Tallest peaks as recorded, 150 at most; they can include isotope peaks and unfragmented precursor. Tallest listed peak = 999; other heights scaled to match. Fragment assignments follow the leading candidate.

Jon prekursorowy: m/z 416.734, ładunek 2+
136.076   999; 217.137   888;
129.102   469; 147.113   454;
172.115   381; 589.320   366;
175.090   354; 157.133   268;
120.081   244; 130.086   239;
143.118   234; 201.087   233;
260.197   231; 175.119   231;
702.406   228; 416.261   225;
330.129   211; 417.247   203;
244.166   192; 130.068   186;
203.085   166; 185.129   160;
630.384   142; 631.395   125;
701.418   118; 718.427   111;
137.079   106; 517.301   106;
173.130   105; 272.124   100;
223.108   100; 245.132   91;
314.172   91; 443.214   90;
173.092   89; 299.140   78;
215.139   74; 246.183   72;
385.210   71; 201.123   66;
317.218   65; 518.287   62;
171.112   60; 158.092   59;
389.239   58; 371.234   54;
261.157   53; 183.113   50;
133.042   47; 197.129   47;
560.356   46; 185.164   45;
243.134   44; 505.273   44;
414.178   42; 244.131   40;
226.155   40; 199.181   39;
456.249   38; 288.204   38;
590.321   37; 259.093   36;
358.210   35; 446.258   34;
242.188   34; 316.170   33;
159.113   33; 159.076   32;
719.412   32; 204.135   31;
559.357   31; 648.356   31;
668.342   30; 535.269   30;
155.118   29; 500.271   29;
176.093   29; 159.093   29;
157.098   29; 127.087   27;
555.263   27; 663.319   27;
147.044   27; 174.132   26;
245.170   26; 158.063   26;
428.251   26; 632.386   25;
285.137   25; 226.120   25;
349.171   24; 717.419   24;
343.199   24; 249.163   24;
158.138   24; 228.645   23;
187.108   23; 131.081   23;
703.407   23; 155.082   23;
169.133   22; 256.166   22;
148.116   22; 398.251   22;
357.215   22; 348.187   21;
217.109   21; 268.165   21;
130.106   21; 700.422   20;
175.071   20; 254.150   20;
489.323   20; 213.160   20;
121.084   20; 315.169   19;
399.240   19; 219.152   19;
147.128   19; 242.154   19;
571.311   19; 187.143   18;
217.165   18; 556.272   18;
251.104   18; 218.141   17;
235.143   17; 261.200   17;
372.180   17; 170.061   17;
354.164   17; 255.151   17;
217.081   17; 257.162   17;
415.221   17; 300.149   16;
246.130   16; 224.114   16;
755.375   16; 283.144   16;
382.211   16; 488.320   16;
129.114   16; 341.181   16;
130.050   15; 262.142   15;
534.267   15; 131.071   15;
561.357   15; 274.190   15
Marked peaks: 147.113 [y(1) +K]; 246.183 [y(2) +V]; 317.218 [y(3) +A]; 446.258 [y(4) +E]; 517.301 [y(5) +A]; 630.384 [y(6) +L]; 701.418 [y(7) +A]; 203.085 [b(2) +MA]; 316.170 [b(3) +L]; 129.102 [y(1)-H2O]; 130.086 [y(1)-NH3]; 428.251 [y(4)-H2O]; 500.271 [y(5)-NH3]; 668.342 [b(7)-H2O]; 175.090 [a(2)]; 148.116 [y(1) iso1]; 176.093 [a(2) iso1]
Possible identities:
1) MALAEAVK	99%
Mods: none; Molecular formula: C36H65N9O11S; Theoretical neutral mass: 831.4524 Da; Intensity explained: 20%; Cleavages seen: 7 of 7; Order taken from the database: none

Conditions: Digestion of the proteins employed trypsin. Instrument = Q Exactive HF; fragmentation = HCD.